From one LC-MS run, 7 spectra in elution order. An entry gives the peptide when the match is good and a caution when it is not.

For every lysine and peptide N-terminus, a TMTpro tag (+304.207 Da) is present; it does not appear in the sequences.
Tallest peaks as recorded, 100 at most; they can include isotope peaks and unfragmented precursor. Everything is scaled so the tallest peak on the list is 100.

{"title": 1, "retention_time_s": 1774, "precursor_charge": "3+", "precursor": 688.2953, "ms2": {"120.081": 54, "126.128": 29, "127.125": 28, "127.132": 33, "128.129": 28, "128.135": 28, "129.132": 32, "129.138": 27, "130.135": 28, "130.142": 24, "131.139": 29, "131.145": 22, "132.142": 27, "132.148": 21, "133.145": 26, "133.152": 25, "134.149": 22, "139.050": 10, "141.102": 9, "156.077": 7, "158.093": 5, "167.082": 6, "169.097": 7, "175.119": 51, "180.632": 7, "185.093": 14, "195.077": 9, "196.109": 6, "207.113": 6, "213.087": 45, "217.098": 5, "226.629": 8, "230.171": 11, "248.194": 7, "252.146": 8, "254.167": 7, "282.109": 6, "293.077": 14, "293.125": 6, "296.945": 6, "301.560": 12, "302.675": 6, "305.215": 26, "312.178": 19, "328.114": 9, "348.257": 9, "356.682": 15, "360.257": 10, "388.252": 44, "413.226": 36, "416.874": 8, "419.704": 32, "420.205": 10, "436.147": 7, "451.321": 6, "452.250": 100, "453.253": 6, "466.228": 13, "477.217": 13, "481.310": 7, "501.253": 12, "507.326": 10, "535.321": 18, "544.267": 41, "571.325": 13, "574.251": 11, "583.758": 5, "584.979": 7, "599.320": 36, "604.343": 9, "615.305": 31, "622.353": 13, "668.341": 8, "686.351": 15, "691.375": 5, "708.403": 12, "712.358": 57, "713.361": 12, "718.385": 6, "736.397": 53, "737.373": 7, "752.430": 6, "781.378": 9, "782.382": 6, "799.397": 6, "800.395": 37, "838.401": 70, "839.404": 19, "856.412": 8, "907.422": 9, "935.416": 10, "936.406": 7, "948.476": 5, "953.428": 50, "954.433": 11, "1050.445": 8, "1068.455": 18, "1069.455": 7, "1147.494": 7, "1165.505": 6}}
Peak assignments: 452.250 (b1) | 838.401 (y8-H3PO4) | 712.358 (y6) | 120.081 (Imm-F) | 736.397 (b4-CH4SO) | 175.119 (y1) | 213.087 (int PD) | 544.267 (y4) | 800.395 (b4) | 413.226 (y3) | 599.320 (b2) | 127.132 (tag reporter) | 129.132 (tag reporter) | 419.704 (y8-H3PO4++) | 615.305 (y5) | 126.128 (tag reporter) | 131.139 (tag reporter) | 127.125 (tag reporter) | 128.129 (tag reporter) | 130.135 (tag reporter) | 128.135 (tag reporter) | 132.142 (tag reporter) | 129.138 (tag reporter) | 133.145 (tag reporter) | 305.215 (cleaved tag) | 133.152 (tag reporter) | 130.142 (tag reporter) | 131.145 (tag reporter) | 134.149 (tag reporter) | 132.148 (tag reporter) | 839.404 (y8-H3PO4 iso1) | 312.178 (y2) | 535.321 (b2-CH4SO) | 686.351 (b3) | 356.682 (y6++) | 185.093 (int PD-CO) | 571.325 (a2) | 622.353 (b3-CH4SO) | 713.361 (y6 iso1) | 420.205 (y8-H3PO4++ iso1) | 781.378 (y7-H3PO4) | 141.102 (int PA-CO) | 668.341 (b3-H2O) | 169.097 (int PA) | 782.382 (y7-H3PO4 iso1) | 453.253 (b1 iso1) | 158.093 (y1-NH3) | 948.476 (b6-CH4SO)
Proposed peptide: M(ox)FSNPDNGS(ph)PAMTHR with an M+1 precursor 70%; alternatively M(ox)FS(ph)NPDN(deam)GSPAMTHR 20%

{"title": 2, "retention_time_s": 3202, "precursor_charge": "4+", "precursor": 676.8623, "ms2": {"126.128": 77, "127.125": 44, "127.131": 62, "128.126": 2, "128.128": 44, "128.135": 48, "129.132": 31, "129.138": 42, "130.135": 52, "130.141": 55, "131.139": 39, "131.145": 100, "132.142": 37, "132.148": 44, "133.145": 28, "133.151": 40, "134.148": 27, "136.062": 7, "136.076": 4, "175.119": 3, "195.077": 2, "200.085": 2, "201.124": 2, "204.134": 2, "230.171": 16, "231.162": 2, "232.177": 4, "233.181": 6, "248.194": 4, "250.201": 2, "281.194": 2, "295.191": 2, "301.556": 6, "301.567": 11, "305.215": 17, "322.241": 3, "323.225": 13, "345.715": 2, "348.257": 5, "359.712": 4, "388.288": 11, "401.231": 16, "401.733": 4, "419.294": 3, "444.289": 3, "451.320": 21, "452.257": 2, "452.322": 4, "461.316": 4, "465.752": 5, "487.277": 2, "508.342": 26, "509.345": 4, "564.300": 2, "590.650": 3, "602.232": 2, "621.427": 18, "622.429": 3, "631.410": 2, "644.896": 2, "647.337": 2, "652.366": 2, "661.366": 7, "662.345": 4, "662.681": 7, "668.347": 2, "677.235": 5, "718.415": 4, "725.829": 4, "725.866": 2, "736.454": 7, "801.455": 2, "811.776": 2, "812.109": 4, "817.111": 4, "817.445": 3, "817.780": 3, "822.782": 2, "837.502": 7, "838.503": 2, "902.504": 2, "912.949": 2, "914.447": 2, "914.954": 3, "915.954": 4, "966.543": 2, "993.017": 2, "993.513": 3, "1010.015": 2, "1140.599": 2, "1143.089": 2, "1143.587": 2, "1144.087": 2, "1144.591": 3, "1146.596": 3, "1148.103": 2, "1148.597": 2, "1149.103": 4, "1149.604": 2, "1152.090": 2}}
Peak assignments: 131.145 (tag reporter) | 126.128 (tag reporter) | 127.131 (tag reporter) | 130.141 (tag reporter) | 130.135 (tag reporter) | 128.135 (tag reporter) | 132.148 (tag reporter) | 127.125 (tag reporter) | 128.128 (tag reporter) | 129.138 (tag reporter) | 133.151 (tag reporter) | 131.139 (tag reporter) | 132.142 (tag reporter) | 129.132 (tag reporter) | 133.145 (tag reporter) | 134.148 (tag reporter) | 508.342 (y2) | 451.320 (y1) | 621.427 (y3) | 305.215 (cleaved tag) | 401.231 (b4-H3PO4++) | 662.681 (y11+++) | 837.502 (y5) | 736.454 (y4) | 465.752 (b5-H3PO4++) | 452.322 (y1 iso1) | 718.415 (b3) | 509.345 (y2 iso1) | 401.733 (b4-H3PO4++ iso1) | 136.076 (Imm-Y) | 359.712 (b3++) | 461.316 (b1) | 993.513 (b11-H3PO4++ iso1) | 622.429 (y3 iso1) | 295.191 (b2++) | 128.126 (tag reporter) | 993.017 (b11-H3PO4++) | 231.162 (b1++) | 801.455 (b4-H3PO4) | 838.503 (y5 iso1) | 966.543 (y6)
Proposed peptide: RQET(ph)ENKYETDLGK with an M+1 precursor 98%

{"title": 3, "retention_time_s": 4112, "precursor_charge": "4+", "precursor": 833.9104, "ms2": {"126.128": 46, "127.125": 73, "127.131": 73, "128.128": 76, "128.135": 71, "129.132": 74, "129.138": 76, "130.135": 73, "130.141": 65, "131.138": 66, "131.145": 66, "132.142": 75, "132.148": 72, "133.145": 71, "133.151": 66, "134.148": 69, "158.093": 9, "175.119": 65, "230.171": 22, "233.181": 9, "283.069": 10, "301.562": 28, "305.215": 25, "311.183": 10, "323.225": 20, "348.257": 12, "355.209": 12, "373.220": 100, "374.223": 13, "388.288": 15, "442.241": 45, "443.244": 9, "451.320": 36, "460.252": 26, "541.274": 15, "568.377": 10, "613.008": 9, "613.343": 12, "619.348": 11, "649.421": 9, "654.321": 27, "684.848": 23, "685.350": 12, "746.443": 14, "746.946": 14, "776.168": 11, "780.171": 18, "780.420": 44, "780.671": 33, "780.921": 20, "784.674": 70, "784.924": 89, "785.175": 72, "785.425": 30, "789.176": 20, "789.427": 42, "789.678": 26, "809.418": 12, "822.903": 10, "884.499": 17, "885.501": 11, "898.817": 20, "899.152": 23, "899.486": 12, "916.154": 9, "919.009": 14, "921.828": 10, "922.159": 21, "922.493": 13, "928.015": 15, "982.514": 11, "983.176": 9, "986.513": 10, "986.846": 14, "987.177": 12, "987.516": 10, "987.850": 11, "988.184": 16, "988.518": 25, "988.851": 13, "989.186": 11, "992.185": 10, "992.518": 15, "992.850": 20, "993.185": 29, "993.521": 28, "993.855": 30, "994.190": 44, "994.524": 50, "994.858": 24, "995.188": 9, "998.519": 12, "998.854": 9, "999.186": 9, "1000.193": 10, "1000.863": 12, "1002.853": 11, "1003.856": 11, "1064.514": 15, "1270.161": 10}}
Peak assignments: 373.220 (y3) | 129.138 (tag reporter) | 128.128 (tag reporter) | 132.142 (tag reporter) | 129.132 (tag reporter) | 127.125 (tag reporter) | 130.135 (tag reporter) | 127.131 (tag reporter) | 132.148 (tag reporter) | 128.135 (tag reporter) | 133.145 (tag reporter) | 134.148 (tag reporter) | 131.145 (tag reporter) | 131.138 (tag reporter) | 133.151 (tag reporter) | 130.141 (tag reporter) | 175.119 (y1) | 126.128 (tag reporter) | 442.241 (y4-H3PO4) | 654.321 (y6-H3PO4) | 305.215 (cleaved tag) | 684.848 (y13-H3PO4++) | 884.499 (b10-H3PO4++) | 541.274 (y10-H3PO4++) | 928.015 (b11-H3PO4++) | 746.946 (b8-H3PO4++ iso1) | 746.443 (b8-H3PO4++) | 374.223 (y3 iso1) | 355.209 (y3-H2O) | 685.350 (y13-H3PO4++ iso1) | 822.903 (y15-H3PO4++) | 568.377 (b4++) | 443.244 (y4-H3PO4 iso1) | 158.093 (y1-NH3)
Proposed peptide: RKLEESAS(ph)FESLSPSSRPDS(ph)PTR with an M+1 precursor 95%

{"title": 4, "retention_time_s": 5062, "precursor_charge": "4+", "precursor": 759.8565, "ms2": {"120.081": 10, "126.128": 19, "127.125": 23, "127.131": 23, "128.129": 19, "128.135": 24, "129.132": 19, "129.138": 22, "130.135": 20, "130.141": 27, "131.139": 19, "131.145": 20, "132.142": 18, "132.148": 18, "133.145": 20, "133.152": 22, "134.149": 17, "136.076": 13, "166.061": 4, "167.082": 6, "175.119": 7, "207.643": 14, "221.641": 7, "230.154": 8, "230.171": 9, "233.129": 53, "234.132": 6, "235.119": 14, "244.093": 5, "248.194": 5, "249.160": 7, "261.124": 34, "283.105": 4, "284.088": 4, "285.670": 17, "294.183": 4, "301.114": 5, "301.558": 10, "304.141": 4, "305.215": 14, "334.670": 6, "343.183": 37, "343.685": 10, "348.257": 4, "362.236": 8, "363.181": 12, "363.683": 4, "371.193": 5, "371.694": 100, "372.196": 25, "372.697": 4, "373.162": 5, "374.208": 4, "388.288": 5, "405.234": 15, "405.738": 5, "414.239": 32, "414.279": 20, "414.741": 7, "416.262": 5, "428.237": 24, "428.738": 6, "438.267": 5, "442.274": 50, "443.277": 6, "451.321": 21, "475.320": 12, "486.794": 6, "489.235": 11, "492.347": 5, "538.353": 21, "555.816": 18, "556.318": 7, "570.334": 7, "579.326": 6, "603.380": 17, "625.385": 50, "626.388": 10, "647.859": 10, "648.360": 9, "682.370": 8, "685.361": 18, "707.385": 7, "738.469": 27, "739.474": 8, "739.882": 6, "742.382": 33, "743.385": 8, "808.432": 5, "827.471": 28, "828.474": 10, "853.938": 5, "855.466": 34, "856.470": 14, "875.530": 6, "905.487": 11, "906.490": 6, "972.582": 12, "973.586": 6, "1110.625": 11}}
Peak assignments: 371.694 (b4++) | 233.129 (int PY-CO) | 625.385 (y3) | 442.274 (b1) | 343.183 (b3++) | 855.466 (b5) | 261.124 (int PY) | 742.382 (b4) | 827.471 (a5) | 738.469 (y4) | 130.141 (tag reporter) | 372.196 (b4++ iso1) | 128.135 (tag reporter) | 428.237 (b5++) | 127.131 (tag reporter) | 127.125 (tag reporter) | 133.152 (tag reporter) | 129.138 (tag reporter) | 538.353 (y2) | 451.321 (y1) | 133.145 (tag reporter) | 131.145 (tag reporter) | 130.135 (tag reporter) | 414.279 (a1) | 126.128 (tag reporter) | 129.132 (tag reporter) | 131.139 (tag reporter) | 128.129 (tag reporter) | 132.148 (tag reporter) | 132.142 (tag reporter) | 685.361 (b3) | 285.670 (b2++) | 134.149 (tag reporter) | 305.215 (cleaved tag) | 856.470 (b5 iso1) | 235.119 (int PH) | 136.076 (Imm-Y) | 972.582 (y6) | 363.181 (b4-NH3++) | 489.235 (int PYID) | 828.474 (a5 iso1) | 626.388 (y3 iso1) | 343.685 (b3++ iso1) | 743.385 (b4 iso1) | 739.474 (y4 iso1) | 570.334 (b2) | 221.641 (b1++) | 428.738 (b5++ iso1) | 486.794 (y6++) | 443.277 (b1 iso1) | 334.670 (b3-NH3++) | 973.586 (y6 iso1) | 234.132 (int PY-CO iso1) | 875.530 (y5) | 244.093 (int QD) | 301.114 (int QDG) | 438.267 (y5++) | 372.697 (b4++ iso2) | 374.208 (int LPY) | 363.683 (b4-NH3++ iso1)
Proposed peptide: HQDGLPYIDDS(ph)PSSS(ph)PHLSSK with an M+1 precursor 60%; alternatively HQDGLPY(ph)IDDSPSSS(ph)PHLSSK with an M+1 precursor 25%
The doubt is over which residue is modified.

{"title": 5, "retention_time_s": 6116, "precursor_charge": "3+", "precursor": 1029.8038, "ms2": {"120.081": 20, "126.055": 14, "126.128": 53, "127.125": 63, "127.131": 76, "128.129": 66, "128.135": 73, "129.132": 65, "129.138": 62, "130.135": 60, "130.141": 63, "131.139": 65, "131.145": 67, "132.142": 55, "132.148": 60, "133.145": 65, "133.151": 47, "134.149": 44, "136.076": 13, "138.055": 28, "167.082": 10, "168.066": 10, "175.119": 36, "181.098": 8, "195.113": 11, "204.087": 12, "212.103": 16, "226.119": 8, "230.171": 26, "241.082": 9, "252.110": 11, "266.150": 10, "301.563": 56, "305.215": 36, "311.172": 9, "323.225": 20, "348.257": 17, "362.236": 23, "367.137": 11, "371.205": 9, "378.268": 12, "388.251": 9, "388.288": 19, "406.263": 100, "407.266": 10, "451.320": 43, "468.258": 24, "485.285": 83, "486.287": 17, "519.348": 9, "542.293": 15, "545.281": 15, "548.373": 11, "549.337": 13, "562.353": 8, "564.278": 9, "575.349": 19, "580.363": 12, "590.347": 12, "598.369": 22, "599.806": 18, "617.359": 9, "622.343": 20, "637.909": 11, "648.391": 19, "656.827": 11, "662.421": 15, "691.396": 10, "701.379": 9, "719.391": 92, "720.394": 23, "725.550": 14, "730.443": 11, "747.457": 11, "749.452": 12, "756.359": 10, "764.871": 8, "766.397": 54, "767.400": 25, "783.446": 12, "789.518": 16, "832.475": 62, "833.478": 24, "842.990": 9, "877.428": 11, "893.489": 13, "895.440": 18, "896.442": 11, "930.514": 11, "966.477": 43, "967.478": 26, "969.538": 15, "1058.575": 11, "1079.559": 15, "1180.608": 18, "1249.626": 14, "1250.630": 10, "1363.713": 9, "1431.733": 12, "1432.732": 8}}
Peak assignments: 406.263 (b1) | 719.391 (b4) | 485.285 (y4) | 127.131 (tag reporter) | 128.135 (tag reporter) | 131.145 (tag reporter) | 128.129 (tag reporter) | 131.139 (tag reporter) | 129.132 (tag reporter) | 133.145 (tag reporter) | 127.125 (tag reporter) | 130.141 (tag reporter) | 832.475 (b5) | 129.138 (tag reporter) | 130.135 (tag reporter) | 132.148 (tag reporter) | 132.142 (tag reporter) | 766.397 (y7) | 126.128 (tag reporter) | 133.151 (tag reporter) | 134.149 (tag reporter) | 966.477 (y9) | 305.215 (cleaved tag) | 175.119 (y1) | 967.478 (y9 iso1) | 767.400 (y7 iso1) | 833.478 (b5 iso1) | 468.258 (y4-NH3) | 720.394 (b4 iso1) | 120.081 (Imm-F) | 622.343 (y5) | 1180.608 (y11) | 599.806 (b8++) | 895.440 (y8) | 486.287 (y4 iso1) | 212.103 (int PN) | 542.293 (b7++) | 969.538 (b6) | 1079.559 (y10) | 1249.626 (y12-H3PO4) | 590.347 (b3) | 378.268 (a1) | 896.442 (y8 iso1) | 656.827 (b9++) | 252.110 (int HN) | 877.428 (y8-H2O) | 367.137 (int HND) | 407.266 (b1 iso1) | 1250.630 (y12-H3PO4 iso1) | 691.396 (a4) | 371.205 (y3-NH3) | 701.379 (b4-H2O) | 311.172 (int PNV) | 564.278 (int PSELH) | 562.353 (a3) | 764.871 (b11-H3PO4++)
Proposed peptide: TPSELHNDNFS(ph)LS(ph)TIAEGSHPNVR with an M+1 precursor 95%

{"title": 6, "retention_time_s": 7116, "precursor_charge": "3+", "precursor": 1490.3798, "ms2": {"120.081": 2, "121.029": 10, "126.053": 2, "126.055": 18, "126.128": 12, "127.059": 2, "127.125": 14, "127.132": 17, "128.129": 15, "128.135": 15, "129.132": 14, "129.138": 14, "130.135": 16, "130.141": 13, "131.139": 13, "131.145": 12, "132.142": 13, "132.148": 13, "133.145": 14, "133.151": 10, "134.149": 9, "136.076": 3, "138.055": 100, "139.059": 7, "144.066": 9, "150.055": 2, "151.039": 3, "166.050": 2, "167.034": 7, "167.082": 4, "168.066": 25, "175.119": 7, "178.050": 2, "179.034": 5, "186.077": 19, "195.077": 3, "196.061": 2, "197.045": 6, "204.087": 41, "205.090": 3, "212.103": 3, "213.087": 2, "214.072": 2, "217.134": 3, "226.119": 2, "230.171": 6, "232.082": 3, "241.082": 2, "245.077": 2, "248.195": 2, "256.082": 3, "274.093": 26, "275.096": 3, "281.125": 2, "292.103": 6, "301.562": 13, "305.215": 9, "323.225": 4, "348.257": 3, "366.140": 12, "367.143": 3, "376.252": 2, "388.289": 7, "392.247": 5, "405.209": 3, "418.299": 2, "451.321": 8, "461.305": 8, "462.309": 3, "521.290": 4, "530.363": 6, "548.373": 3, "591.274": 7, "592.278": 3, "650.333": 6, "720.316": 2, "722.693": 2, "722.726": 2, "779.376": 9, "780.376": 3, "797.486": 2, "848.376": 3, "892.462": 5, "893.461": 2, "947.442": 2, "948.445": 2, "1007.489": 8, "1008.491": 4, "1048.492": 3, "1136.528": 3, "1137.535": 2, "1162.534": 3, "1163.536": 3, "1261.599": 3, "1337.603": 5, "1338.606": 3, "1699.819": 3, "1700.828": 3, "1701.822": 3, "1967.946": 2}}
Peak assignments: 127.132 (tag reporter) | 130.135 (tag reporter) | 128.135 (tag reporter) | 128.129 (tag reporter) | 129.132 (tag reporter) | 133.145 (tag reporter) | 127.125 (tag reporter) | 129.138 (tag reporter) | 130.141 (tag reporter) | 131.139 (tag reporter) | 132.148 (tag reporter) | 132.142 (tag reporter) | 131.145 (tag reporter) | 126.128 (tag reporter) | 133.151 (tag reporter) | 134.149 (tag reporter) | 779.376 (b4) | 305.215 (cleaved tag) | 1007.489 (b6) | 591.274 (y5) | 175.119 (y1) | 650.333 (b3) | 392.247 (b1) | 1337.603 (b9) | 892.462 (b5) | 1008.491 (b6 iso1) | 521.290 (b2) | 1136.528 (b7) | 1163.536 (y10 iso1) | 1338.606 (b9 iso1) | 1700.828 (y15 iso1) | 780.376 (b4 iso1) | 1261.599 (y11) | 1699.819 (y15) | 405.209 (y3) | 1162.534 (y10) | 592.278 (y5 iso1) | 136.076 (Imm-Y) | 848.376 (y7) | 1701.822 (y15 iso2) | 1048.492 (y9) | 893.461 (b5 iso1) | 120.081 (Imm-F) | 720.316 (y6) | 1137.535 (b7 iso1) | 947.442 (y8) | 948.445 (y8 iso1)
Proposed peptide: SEEELDESNPFYEPKPTS(ph)PNNLVNTVQEGETER with an M+2 precursor 80%; alternatively SEEELDESNPFYEPKPT(ph)SPNNLVNTVQEGETER with an M+2 precursor 15%
The doubt is over which residue is modified.

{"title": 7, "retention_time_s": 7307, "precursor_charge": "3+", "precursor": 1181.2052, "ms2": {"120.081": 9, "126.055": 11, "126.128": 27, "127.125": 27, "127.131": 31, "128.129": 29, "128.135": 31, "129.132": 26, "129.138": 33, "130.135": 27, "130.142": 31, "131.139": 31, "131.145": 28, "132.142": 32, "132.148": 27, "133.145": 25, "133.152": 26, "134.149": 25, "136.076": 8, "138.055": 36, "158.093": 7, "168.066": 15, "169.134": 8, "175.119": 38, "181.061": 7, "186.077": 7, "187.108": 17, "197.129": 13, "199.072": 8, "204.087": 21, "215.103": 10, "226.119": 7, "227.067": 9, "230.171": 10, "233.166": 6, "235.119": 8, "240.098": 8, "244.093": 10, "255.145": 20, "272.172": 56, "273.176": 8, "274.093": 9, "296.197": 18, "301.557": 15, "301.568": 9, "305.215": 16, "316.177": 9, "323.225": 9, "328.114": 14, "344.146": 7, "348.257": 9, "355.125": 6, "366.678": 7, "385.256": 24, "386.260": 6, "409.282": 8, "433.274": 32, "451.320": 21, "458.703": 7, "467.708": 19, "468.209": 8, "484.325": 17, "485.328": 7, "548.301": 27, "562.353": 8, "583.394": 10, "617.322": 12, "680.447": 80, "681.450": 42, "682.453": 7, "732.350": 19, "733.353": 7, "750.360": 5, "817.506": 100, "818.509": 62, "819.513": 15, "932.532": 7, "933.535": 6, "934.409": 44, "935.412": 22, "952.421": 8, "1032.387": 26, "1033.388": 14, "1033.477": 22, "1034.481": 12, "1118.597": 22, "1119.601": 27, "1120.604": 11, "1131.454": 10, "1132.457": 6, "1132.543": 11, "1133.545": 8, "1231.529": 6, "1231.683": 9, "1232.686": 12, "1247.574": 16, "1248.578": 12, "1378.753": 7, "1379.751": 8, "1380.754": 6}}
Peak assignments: 817.506 (y7) | 680.447 (y6) | 818.509 (y7 iso1) | 272.172 (y2) | 934.409 (b6-H3PO4) | 681.450 (y6 iso1) | 175.119 (y1) | 129.138 (tag reporter) | 433.274 (b1) | 132.142 (tag reporter) | 130.142 (tag reporter) | 127.131 (tag reporter) | 128.135 (tag reporter) | 131.139 (tag reporter) | 128.129 (tag reporter) | 131.145 (tag reporter) | 548.301 (b2) | 126.128 (tag reporter) | 130.135 (tag reporter) | 127.125 (tag reporter) | 1119.601 (y10 iso1) | 132.148 (tag reporter) | 129.132 (tag reporter) | 1032.387 (b6) | 133.152 (tag reporter) | 134.149 (tag reporter) | 133.145 (tag reporter) | 385.256 (y3) | 935.412 (b6-H3PO4 iso1) | 1033.477 (b7-H3PO4) | 1118.597 (y10) | 255.145 (y2-NH3) | 732.350 (b4-H2O) | 296.197 (int PVV) | 484.325 (y4) | 187.108 (int DV-CO) | 1247.574 (b9-H3PO4) | 305.215 (cleaved tag) | 819.513 (y7 iso2) | 1033.388 (b6 iso1) | 197.129 (int PV) | 1034.481 (b7-H3PO4 iso1) | 1232.686 (y11 iso1) | 1248.578 (b9-H3PO4 iso1) | 617.322 (b3-H2O) | 1120.604 (y10 iso2) | 1132.543 (b8-H3PO4) | 1131.454 (b7) | 215.103 (int DV) | 583.394 (y5) | 244.093 (int QD) | 120.081 (Imm-F) | 1231.683 (y11) | 409.282 (int PVVI) | 169.134 (int PV-CO) | 1379.751 (y12 iso1) | 273.176 (y2 iso1) | 1133.545 (b8-H3PO4 iso1) | 235.119 (int HP) | 1378.753 (y12) | 733.353 (b4-H2O iso1) | 485.328 (y4 iso1) | 682.453 (y6 iso2) | 932.532 (y8) | 158.093 (y1-NH3) | 344.146 (int DVE) | 386.260 (y3 iso1) | 933.535 (y8 iso1) | 1380.754 (y12 iso2) | 1132.457 (b7 iso1) | 750.360 (b4)
Proposed peptide: QDSDS(ph)DVVDVEDTEQDFIGEDHPVVIPR with an M+2 precursor 45%; alternatively QDS(ph)DSDVVDVEDTEQDFIGEDHPVVIPR with an M+2 precursor 40%; alternatively QDSDS(ph)DVVDVEDTEQ(deam)DFIGEDHPVVIPR with an M+1 precursor 10%

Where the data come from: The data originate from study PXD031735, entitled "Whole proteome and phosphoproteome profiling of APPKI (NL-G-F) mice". The sample under study is from Mus musculus. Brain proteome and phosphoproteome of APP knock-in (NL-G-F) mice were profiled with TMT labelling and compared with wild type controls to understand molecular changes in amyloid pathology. Sample details: material: brain. Protease used: trypsin. Data were collected with HCD fragmentation on Q Exactive HF.